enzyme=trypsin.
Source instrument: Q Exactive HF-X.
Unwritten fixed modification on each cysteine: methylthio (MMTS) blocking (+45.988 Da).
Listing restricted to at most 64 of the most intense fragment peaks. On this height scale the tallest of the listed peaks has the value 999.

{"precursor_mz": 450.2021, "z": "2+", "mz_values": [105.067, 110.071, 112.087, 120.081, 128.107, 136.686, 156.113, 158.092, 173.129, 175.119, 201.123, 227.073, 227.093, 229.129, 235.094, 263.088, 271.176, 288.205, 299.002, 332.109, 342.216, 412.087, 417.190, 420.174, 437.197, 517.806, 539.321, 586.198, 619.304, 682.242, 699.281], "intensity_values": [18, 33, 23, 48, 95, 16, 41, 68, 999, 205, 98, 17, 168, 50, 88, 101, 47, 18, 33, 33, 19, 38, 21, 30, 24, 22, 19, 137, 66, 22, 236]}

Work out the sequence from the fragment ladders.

The 2+ precursor at m/z 450.2021 corresponds to a neutral mass of 898.390 Da.

Start at 19.018 (water plus a proton) and follow the y series from the C-terminus:
y1 175.119: +156.101 = R
y2 288.205: +113.086 = L/I
y3 437.197: +148.992 = C(+45.99)
y4 586.198: +149.001 = C(+45.99)
y5 699.281: +113.083 = L/I
Subtract the last y ion from the whole peptide (MH+): 200.12 = possibly L/I + S, or T + V (order not shown)

The steps fix [200.12]LCCLR, where a mass stands for residues that they leave open. I and L are not distinguished.

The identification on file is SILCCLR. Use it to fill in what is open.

The gap of 200.12 is SI, calculated 200.116.
Whole peptide: calculated 898.390 Da, measured 898.390.

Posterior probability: 0.99
Peak assignments:
ion	m/z
imm. R-NH3	112.09
y1-NH3	158.09
a2	173.13
y1	175.12
b2	201.12
int(LC-CO)	235.09
int(LC)	263.09
y2-NH3	271.18
y2	288.21
int(CC)	299.00
int(LCC)	412.09
y3-NH3	420.17
y3	437.20
y4	586.20
y5	699.28